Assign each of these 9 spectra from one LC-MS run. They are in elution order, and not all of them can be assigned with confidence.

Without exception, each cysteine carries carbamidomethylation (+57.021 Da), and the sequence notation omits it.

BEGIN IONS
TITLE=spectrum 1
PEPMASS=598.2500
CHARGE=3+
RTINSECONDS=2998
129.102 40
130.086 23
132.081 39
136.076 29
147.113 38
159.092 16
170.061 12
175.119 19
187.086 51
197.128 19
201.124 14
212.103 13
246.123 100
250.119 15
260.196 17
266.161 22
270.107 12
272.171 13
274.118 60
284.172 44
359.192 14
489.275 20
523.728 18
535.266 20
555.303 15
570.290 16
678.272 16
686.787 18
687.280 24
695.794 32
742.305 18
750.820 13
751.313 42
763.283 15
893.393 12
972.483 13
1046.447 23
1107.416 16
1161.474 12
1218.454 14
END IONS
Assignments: y1 +K (147.113), y2 +H (284.172), y4 +RD (555.303), y9 (1046.447), y9^2 (523.728), y10 +D (1161.474), y13^2 +GTA (695.794), b2 +SW (274.118), y1-18 (129.102), y1-17 (130.086), y2-18 (266.161), y13-18^2 (686.787), y13-17^2 (687.280), y14-18^2 (751.313), a2 (246.123), imm(W) (159.092)
Peptide call: SWQ(+0.98)GTADGGMMDRDHK
Match confidence: 70%
Alternative assignments: SWQGTADGGMMDRDHK at M+1 (20%)
Neutral mass: 1791.728 Da

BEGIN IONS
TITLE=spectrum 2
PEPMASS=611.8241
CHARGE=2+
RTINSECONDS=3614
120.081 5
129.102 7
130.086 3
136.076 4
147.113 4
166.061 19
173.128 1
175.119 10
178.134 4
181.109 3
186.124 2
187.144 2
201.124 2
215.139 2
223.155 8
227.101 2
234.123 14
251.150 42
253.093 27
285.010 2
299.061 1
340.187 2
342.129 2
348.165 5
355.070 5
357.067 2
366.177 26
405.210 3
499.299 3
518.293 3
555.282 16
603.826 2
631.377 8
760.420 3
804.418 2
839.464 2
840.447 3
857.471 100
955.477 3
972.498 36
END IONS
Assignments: y1 +R (175.119), y3 +TE (405.210), y4 +L (518.293), y5 +L (631.377), y6 +Q(+0.98) (760.420), y7 +P (857.471), y8 +D (972.498), y9^2 +H (555.282), b2 +IH (251.150), b3 +D (366.177), y7-18 (839.464), y7-17 (840.447), y8-17 (955.477), b3-18 (348.165), a2 (223.155), int LT-28 (187.144), int LT (215.139), int PQ(+0.98) (227.101), int HD (253.093), int PQ(+0.98)L (340.187), int DPQ(+0.98) (342.129)
Peptide call: IHDPQ(+0.98)LLTER
Match confidence: 99%
Theoretical neutral mass: 1221.6354 Da
Matched intensity: 78%
Neutral mass: 1221.634 Da
Residues the ladder does not order: T8-E9

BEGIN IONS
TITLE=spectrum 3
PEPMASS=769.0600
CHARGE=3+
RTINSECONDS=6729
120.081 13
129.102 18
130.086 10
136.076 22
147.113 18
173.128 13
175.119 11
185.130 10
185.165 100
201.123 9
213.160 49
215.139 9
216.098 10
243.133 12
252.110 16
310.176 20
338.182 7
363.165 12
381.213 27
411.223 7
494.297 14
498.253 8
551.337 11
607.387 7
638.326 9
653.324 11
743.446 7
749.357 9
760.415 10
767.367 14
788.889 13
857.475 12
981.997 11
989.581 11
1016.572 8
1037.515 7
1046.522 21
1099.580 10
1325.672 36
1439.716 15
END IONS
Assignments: y1 +K (147.113), y2 +Y (310.176), y3 +A (381.213), y4 +I (494.297), y5 +L (607.387), y7 +SY (857.475), y9 +NQ (1099.580), y11 +PE (1325.672), y12 +N (1439.716), y13^2 +H (788.889), y17^2 (981.997), y18^2 +E (1046.522), b2 +VL (213.160), y1-18 (129.102), y1-17 (130.086), y18-18^2 (1037.515), b4-18 (411.223), a2 (185.165), int VT-28 (173.128), int IA (185.130), int VT (201.123), int LE-28 (215.139), int QS (216.098), int LE (243.133), int HN (252.110), int TVH (338.182), imm(Y) (136.076)
Peptide call: VLESVTVHNPENQSYLIAYK at M+1
Match confidence: 90%
Theoretical neutral mass: 2303.1798 Da
Matched intensity: 79%
Neutral mass: 2304.158 Da (M+1 peak)
Residues the ladder does not order: V1-L2, S4-V7, P10-E11, N12-Q13, S14-Y15

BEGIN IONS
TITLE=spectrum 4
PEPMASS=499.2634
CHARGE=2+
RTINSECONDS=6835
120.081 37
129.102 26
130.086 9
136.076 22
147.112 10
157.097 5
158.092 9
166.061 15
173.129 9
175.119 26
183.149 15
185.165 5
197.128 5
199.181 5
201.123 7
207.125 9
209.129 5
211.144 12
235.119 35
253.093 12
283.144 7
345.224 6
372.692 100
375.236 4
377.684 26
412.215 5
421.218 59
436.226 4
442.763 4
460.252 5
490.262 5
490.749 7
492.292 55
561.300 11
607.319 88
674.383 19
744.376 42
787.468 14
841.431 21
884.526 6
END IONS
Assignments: y1 +R (175.119), y3 +GL (345.224), y4 +F (492.292), y5 +D (607.319), y6 +H (744.376), y6^2 (372.692), y7 +P (841.431), y7^2 (421.218), b1 +(+43.01)-I (157.097), y1-17 (158.092), a1 (129.102), prec-18^2 (490.262), prec-17^2 (490.749), int PH-28 (207.125), int PH (235.119), int HD (253.093), imm(F) (120.081)
Peptide call: (+43.01)-IPHDFGLR
Match confidence: 99%
Theoretical neutral mass: 996.5141 Da
Matched intensity: 71%
Neutral mass: 996.512 Da
Residues the ladder does not order: G6-L7

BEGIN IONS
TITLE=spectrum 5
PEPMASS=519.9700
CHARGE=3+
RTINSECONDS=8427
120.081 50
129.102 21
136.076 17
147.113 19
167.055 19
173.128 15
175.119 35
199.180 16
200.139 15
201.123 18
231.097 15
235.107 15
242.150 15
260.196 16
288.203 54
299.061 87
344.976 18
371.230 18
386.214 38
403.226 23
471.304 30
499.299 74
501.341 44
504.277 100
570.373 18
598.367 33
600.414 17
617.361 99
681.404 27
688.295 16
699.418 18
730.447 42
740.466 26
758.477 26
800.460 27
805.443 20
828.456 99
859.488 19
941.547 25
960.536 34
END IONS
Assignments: y1 +R (175.119), y2 +I (288.203), y4 +SE (504.277), y5 +I (617.361), y6 +I (730.447), y7 +E (859.488), y8 +T (960.536), b3 +RTQ (386.214), b4 +I (499.299), b5 +V (598.367), b6 +T (699.418), b7 +E (828.456), b8 +I (941.547), b6-18 (681.404), a4 (471.304), a5 (570.373), a7 (800.460), int VT-28 (173.128), int VT (201.123), int TE (231.097), int QI (242.150)
Peptide call: RTQIVTEIISEIR
Match confidence: 99%
Theoretical neutral mass: 1556.8886 Da
Matched intensity: 63%
Neutral mass: 1556.888 Da
Residues the ladder does not order: R1-Q3, S10-E11

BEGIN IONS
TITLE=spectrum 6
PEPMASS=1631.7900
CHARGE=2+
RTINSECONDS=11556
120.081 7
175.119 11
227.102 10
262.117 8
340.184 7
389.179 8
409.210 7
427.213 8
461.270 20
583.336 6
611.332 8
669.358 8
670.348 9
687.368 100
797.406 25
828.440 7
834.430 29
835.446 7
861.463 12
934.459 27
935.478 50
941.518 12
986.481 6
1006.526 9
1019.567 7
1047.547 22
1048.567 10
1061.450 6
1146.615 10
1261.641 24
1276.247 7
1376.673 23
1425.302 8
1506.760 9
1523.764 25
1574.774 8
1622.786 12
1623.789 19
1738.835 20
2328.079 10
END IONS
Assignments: y4 (461.270), y6 +PE (687.368), y7 +F (834.430), y8 +T (935.478), y9 +I (1048.567), y13 (1523.764), b2 +FN (262.117), b5 +VLH (611.332), b6 +W (797.406), b7 +H (934.459), b8 +I (1047.547), b9 +V (1146.615), b10 +D (1261.641), b11 +D (1376.673), b14 +QSF (1738.835), y6-18 (669.358), a5 (583.336), prec-17^2 (1622.786), int PE (227.102), int PEL (340.184), int PYQ (389.179), int PELS (427.213), imm(F) (120.081)
Peptide call: FNVLHWHIVDDQSFPYQSITFPELSNK at M+1
Match confidence: 65%
Alternative assignments: FNVLHWHIVDDQ(+0.98)SFPYQSITFPELSNK (15%); FNVLHWHIVDDQSFPYQ(+0.98)SITFPELSNK (5%)
Neutral mass: 3261.565 Da (M+1 peak)

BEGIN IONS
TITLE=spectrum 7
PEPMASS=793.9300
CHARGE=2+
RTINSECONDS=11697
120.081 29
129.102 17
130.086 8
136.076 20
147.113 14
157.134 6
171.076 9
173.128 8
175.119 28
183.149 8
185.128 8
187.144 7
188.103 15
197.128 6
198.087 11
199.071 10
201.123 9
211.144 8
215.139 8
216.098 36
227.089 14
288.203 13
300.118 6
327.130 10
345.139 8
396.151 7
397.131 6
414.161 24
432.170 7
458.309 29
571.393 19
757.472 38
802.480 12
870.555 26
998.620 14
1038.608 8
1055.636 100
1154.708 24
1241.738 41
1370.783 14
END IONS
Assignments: y1 +R (175.119), y2 +L (288.203), y4 +GL (458.309), y5 +L (571.393), y6 +W (757.472), y7 +L (870.555), y8 +Q (998.620), y9 +G (1055.636), y10 +V (1154.708), y11 +S (1241.738), y12 +E (1370.783), b2 +NT (216.098), b3 +E (345.139), b4 +S (432.170), y9-17 (1038.608), b2-18 (198.087), b2-17 (199.071), b3-18 (327.130), b4-18 (414.161), a2 (188.103)
Peptide call: NTESVGQLWLGLLR at M+1
Match confidence: 90%
Theoretical neutral mass: 1584.8624 Da
Matched intensity: 69%
Neutral mass: 1585.845 Da (M+1 peak)
Residues the ladder does not order: N1-T2, G11-L12

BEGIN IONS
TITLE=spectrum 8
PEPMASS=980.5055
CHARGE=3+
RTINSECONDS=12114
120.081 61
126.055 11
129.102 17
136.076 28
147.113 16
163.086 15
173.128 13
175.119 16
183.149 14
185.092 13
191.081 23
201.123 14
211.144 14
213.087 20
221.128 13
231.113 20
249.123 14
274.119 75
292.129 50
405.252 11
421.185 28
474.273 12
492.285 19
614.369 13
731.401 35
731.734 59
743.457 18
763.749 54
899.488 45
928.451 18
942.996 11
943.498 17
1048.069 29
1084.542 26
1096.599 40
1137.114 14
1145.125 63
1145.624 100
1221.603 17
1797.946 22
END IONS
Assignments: y1 +K (147.113), y8 (928.451), y10 +GV (1084.542), y11 +H (1221.603), y17 (1797.946), y17^2 (899.488), y18^2 +S (942.996), y20^2 +PL (1048.069), y21^2 +P (1096.599), y22^2 +P (1145.125), b1 +(+43.01)-F (191.081), b2 +T (292.129), y1-18 (129.102), b2-18 (274.119), b3-18 (421.185), a1 (163.086), int LS-28 (173.128), int PL-28 (183.149), int SP (185.092), int LS (201.123), int PL (211.144), int PD (213.087), int TF-28 (221.128), int TF-18 (231.113), int TF (249.123), int PPPL (405.252), int PPPLS (492.285), imm(F) (120.081), imm(Y) (136.076), y18^2 13C (943.498), y22^2 13C (1145.624)
Peptide call: (+43.01)-FTFPDPPPLSPPVLGLHGVTFGYQGQK
Match confidence: 90%
Theoretical neutral mass: 2938.5018 Da
Matched intensity: 79%
Neutral mass: 2938.495 Da
Residues the ladder does not order: F3-D5, P8-L9, P11-L16, G18-V19, T20-Q26

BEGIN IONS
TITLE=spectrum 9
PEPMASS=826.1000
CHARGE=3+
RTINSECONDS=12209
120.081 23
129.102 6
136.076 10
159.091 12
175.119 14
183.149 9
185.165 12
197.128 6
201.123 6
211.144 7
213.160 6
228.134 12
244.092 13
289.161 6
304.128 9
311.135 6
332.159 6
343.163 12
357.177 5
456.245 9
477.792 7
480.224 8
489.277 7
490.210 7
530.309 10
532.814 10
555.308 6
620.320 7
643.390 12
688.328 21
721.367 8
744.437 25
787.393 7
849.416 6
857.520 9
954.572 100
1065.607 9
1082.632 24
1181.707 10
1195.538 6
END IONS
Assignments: y1 +R (175.119), y4 +QVQ (530.309), y5 +L (643.390), y6 +T (744.437), y7 +L (857.520), y8 +P (954.572), y8^2 (477.792), y9 +Q (1082.632), y10 +V (1181.707), b10 (1195.538), y9-17 (1065.607), y9-18^2 (532.814), b3-18 (304.128), b4-18 (490.210), int PL-28 (183.149), int SI (201.123), int PL (211.144), int VQ (228.134), int QD (244.092), int PFS (332.159), int QDV (343.163), int IQD (357.177), int IQDV (456.245), int PFSIQD (688.328), imm(F) (120.081), imm(W) (159.091)
Peptide call: FSSWPFSIQDVVQPLTLQVQR at M+1
Match confidence: 85%
Alternative assignments: FSSWPFSIQ(+0.98)DVVQPLTLQVQR (5%)
Theoretical neutral mass: 2474.2958 Da
Matched intensity: 79%
Neutral mass: 2475.278 Da (M+1 peak)
Residues the ladder does not order: F1-D10, Q18-Q20

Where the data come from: Sample: Homo sapiens. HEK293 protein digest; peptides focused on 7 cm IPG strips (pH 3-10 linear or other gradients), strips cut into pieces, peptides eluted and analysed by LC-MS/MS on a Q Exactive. Conditions of this sample: run type: fraction series; strain: HEK293; material: cells; dose: 250 µg peptide; fraction: 04. The protein sample was treated with trypsin for digestion. Fragmentation type: HCD.